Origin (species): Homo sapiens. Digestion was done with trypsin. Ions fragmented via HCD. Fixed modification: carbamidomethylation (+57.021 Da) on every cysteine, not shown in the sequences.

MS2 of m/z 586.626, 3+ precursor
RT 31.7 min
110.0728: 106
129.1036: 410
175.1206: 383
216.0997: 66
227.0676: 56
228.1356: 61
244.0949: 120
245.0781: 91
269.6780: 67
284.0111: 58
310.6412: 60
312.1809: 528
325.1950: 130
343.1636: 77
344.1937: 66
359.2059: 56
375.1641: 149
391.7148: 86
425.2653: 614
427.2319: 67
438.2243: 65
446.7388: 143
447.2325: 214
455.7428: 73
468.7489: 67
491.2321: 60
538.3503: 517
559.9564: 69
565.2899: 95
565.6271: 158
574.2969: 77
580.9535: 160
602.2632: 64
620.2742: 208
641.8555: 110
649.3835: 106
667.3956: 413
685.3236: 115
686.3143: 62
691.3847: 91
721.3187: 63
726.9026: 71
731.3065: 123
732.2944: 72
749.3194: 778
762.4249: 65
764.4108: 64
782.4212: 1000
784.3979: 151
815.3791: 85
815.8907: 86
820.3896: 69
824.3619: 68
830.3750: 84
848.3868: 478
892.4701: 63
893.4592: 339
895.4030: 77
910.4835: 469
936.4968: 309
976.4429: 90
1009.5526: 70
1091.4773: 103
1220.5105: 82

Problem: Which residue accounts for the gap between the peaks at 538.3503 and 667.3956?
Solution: Gap of 129.0453 observed, consistent with residue mass 129.0426 for glutamate (E).

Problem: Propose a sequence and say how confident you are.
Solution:
- KSQM(ox)EEVQDELIHR: very strong

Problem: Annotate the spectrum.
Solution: 175.1206 is y1, 312.1809 is y2, 425.2653 is y3, 538.3503 is y4, 269.6780 is y4²⁺, 667.3956 is y5, 782.4212 is y6, 391.7148 is y6²⁺, 910.4835 is y7, 455.7428 is y7²⁺, 1009.5526 is y8, 815.3791 is y13²⁺, 344.1937 is b3, 491.2321 is b4, 620.2742 is b5, 310.6412 is b5²⁺, 749.3194 is b6, 375.1641 is b6²⁺, 848.3868 is b7, 976.4429 is b8, 1091.4773 is b9, 1220.5105 is b10, 649.3835 is y5-H2O, 325.1950 is y5-H2O²⁺, 764.4108 is y6-H2O, 892.4701 is y7-H2O, 893.4592 is y7-NH3, 446.7388 is y7-H2O²⁺, 447.2325 is y7-NH3²⁺, 427.2319 is b4-CH4SO, 602.2632 is b5-H2O, 685.3236 is b6-CH4SO, 731.3065 is b6-H2O, 732.2944 is b6-NH3, 830.3750 is b7-H2O, 820.3896 is a7, 565.2899 is precursor-CH4SO³⁺, 580.9535 is precursor-NH3³⁺, 216.0997 is int(SQ), 227.0676 is int(DE-H2O), 228.1356 is int(VQ), 244.0949 is int(QD), 245.0781 is int(DE), 343.1636 is int(VQD), 110.0728 is imm(H), 565.6271 is precursor-CH4SO³⁺ M+1

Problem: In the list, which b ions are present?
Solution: b3, b4, b5, b6, b7, b8, b9 and b10.

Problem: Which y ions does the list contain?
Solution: y1, y2, y3, y4, y5, y6, y7, y8 and y13.

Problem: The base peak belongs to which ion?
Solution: The m/z 782.4212 peak is y6, meaning the last 6 residues (DELIHR), charge 1+.